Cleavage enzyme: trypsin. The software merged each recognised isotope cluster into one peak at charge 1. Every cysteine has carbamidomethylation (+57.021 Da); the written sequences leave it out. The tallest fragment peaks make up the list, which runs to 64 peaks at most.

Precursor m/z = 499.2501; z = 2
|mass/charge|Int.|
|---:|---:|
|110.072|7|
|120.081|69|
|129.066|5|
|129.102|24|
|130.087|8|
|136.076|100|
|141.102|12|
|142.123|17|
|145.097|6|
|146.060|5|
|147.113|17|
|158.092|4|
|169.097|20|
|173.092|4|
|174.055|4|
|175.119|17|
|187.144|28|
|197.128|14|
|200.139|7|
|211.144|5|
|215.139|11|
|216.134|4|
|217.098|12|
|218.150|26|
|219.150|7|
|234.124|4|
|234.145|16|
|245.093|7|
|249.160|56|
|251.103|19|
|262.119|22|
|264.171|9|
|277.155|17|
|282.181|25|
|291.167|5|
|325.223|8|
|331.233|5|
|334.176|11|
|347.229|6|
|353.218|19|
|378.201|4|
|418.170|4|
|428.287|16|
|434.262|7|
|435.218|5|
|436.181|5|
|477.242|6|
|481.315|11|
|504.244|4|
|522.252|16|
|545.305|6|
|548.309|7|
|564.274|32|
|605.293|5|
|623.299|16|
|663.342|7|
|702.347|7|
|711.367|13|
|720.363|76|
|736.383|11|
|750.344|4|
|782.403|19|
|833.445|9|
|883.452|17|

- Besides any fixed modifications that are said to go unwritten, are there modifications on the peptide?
  None.

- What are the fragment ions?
  120.081 is Imm-F, 129.102 is y1-H2O, 130.087 is y1-NH3, 147.113 is y1, 216.134 is y2-H2O, 234.124 is a2, 234.145 is y2, 245.093 is b2-NH3, 262.119 is b2, 291.167 is y3, 378.201 is y4, 435.218 is y5, 504.244 is y6-H2O, 522.252 is y6, 605.293 is y7-H2O, 623.299 is y7, 736.383 is y8

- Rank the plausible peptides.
  FNLTSGSGSK
Est. probability: 99%